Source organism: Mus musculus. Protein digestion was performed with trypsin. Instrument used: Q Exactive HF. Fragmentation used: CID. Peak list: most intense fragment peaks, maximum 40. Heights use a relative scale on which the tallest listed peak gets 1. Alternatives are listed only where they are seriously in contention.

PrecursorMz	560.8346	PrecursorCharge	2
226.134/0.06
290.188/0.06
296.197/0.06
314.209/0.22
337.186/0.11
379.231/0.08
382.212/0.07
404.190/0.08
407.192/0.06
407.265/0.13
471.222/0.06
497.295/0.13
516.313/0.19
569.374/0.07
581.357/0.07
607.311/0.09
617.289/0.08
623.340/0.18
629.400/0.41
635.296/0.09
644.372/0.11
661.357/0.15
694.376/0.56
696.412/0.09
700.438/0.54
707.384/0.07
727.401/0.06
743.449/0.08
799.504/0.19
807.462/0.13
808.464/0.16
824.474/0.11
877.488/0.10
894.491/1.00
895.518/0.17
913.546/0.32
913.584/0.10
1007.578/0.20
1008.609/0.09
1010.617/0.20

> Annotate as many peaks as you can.
y(3) +FLK at 407.265; y(5) +SE at 623.340; y(6) +A at 694.376; y(7) +L at 807.462; y(8) +S at 894.491; y(9) +L at 1007.578; b(3) +LLS at 314.209; b(3)-H2O at 296.197

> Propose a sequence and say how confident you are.
LLSLASEFLK
Certainty: 99%

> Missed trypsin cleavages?
Zero missed sites.

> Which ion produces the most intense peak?
Peak m/z 894.491 -> y(8): the last 8 residues (SLASEFLK), charge 1+.